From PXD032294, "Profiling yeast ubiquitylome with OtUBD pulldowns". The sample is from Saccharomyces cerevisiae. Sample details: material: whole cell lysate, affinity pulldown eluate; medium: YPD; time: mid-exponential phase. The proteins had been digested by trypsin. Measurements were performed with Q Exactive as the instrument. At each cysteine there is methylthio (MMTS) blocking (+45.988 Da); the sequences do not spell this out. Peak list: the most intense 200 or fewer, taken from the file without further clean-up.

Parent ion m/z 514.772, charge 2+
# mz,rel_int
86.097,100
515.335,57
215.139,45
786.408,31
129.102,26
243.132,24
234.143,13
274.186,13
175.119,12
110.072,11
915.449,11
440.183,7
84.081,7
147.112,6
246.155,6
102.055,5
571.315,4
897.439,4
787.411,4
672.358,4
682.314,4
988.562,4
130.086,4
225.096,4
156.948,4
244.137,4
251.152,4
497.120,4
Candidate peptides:
1. LENTSHISK (confident)
Chemical formula: C43H73N13O16
Theoretical neutral mass: 1027.5298 Da
Intensity explained: 76%
Bonds covered: 7 of 8
Protein's organism: Saccharomyces cerevisiae
Stretches of unproven order: S5-H6
Fragment ions:
86.10  L/I immonium
215.14  a2
786.41  y7
129.10  y1-H2O
243.13  b2
234.14  y2
110.07  H immonium
915.45  y8
440.18  internal NTSH
84.08  K-NH3 immonium
147.11  y1
102.06  E immonium
571.32  y5
897.44  y8-H2O
787.41  y7 M+1
672.36  y6
682.31  b6
130.09  y1-NH3
225.10  internal SH
244.14  b2 M+1